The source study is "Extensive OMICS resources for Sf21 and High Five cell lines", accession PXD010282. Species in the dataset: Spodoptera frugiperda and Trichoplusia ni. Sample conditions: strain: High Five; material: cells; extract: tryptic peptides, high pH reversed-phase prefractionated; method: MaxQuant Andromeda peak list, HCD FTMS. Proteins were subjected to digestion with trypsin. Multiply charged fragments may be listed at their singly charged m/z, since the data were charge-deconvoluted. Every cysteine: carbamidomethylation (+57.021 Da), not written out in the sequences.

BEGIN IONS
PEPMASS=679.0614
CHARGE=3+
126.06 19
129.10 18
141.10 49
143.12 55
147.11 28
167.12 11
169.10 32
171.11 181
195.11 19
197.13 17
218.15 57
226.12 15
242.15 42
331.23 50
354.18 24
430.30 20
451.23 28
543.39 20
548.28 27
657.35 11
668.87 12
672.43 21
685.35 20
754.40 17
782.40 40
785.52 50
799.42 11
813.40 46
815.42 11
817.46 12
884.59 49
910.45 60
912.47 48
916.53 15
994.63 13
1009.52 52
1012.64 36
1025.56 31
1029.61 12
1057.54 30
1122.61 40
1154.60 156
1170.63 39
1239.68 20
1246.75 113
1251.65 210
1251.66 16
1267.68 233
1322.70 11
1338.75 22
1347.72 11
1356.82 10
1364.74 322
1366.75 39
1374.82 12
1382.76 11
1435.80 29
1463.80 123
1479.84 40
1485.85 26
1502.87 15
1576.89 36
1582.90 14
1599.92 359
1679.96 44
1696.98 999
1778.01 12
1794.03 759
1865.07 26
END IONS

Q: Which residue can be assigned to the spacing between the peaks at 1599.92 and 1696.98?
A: gap=97.06; residue=proline (P); residue mass=97.05

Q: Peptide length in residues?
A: 19 residues long.

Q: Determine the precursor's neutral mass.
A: Evaluating 3 × (m/z − 1.00728) gives 2034.162 Da.

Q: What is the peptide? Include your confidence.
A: VAAPPPQQPHQVLELVIAK (confidence 99%)

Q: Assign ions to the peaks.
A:
129.10,y1-H2O
141.10,int(AP-CO)
143.12,a2
147.11,y1
167.12,int(PP-CO)
169.10,int(AP)
171.11,b2
195.11,int(PP)
218.15,y2
226.12,int(PQ)
242.15,b3
331.23,y3
354.18,int(PQQ)
430.30,y4
451.23,int(PPQQ)
543.39,y5
548.28,int(PPPQQ)
672.43,y6
685.35,int(PPQQPH)
785.52,y7
884.59,y8
994.63,y9-H2O
1012.64,y9
1246.75,y11
1374.82,y12
1485.85,y13-NH3
1502.87,y13
1582.90,y14-NH3
1599.92,y14
1679.96,y15-NH3
1696.98,y15
1794.03,y16
1865.07,y17

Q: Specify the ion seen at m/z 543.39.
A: The ion at m/z 543.39 is y5, corresponding to the last 5 residues (LVIAK), charge 1+.

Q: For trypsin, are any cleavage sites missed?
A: It has none.

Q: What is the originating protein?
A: Adapter molecule Crk isoform X1 (LOC113497932, A0A7E5VYX7, Trichoplusia ni), residues 118 to 136.